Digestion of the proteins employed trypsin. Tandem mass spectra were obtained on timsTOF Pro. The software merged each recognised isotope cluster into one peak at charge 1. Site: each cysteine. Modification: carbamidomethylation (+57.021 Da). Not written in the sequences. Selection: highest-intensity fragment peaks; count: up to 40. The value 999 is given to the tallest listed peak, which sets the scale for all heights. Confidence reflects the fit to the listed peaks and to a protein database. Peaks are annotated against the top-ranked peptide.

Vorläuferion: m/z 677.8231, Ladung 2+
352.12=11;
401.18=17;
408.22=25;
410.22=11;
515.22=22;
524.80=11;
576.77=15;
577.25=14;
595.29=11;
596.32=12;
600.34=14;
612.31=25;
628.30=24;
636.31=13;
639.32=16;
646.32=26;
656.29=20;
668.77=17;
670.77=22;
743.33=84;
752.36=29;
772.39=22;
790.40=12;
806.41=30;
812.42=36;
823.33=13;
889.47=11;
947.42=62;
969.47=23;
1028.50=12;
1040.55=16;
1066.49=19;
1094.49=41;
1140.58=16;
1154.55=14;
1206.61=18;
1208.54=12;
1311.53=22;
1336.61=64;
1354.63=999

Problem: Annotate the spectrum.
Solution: y3 (408.22), b4 (515.22), y5-NH3 (595.29), y5 (612.31), b5 (628.30), b6 (743.33), b8 (947.42), y8 (969.47), y9-H2O (1066.49), b9 (1094.49), p (1354.63)

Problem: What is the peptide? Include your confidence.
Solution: NRDELN(+0.98)GFFNK
Chance of being right: 0.99

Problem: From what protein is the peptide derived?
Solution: Thromboxane-A synthase (TBXAS1, P24557), residues 247 to 257.